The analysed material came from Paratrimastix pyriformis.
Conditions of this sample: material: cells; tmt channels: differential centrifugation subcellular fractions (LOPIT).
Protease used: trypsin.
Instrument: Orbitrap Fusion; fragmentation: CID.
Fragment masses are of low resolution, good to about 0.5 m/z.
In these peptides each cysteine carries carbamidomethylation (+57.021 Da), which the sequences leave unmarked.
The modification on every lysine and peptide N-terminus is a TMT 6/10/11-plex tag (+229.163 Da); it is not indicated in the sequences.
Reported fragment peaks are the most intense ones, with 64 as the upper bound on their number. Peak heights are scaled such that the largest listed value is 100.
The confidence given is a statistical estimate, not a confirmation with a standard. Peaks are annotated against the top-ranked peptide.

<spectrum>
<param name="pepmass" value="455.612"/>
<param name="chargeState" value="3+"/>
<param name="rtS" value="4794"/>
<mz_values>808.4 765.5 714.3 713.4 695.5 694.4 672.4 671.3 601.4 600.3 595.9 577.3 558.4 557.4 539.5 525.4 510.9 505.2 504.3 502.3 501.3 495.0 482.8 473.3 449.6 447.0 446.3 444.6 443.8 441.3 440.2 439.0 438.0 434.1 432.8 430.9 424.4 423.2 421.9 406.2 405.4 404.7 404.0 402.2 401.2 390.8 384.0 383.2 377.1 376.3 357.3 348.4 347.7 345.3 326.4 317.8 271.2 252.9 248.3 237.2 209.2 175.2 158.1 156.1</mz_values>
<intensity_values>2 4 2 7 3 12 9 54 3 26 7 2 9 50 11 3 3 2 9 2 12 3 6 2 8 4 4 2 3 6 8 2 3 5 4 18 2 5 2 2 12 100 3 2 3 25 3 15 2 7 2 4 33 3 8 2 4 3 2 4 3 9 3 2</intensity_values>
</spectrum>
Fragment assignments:
  175.2 y1
  401.2 y3
  557.4 y5
  694.4 y6
  347.7 y6 2+
  765.5 y7
  383.2 y7 2+
  432.8 y8 2+
  510.9 y10 2+
  345.3 b1
  501.3 b3
  600.3 b4
  671.3 b5
  808.4 b6
  404.7 b6 2+
  539.5 b9 2+
  595.9 b10 2+
  158.1 y1-NH3
  502.3 b3 isotope
  558.4 y5 isotope
  601.4 b4 isotope
  672.4 b5 isotope
  695.5 y6 isotope
Ranking: {"DGVVAHVGLLR": 0.99}
PTMs: only the fixed ones; Molecular formula: C58[13C]4H106N17[15N]O16; Explained intensity: 65%; Bonds covered: 8 of 10; Observed mass: 1363.814 Da; Residues the ladder does not order: G2-V3, V7-G8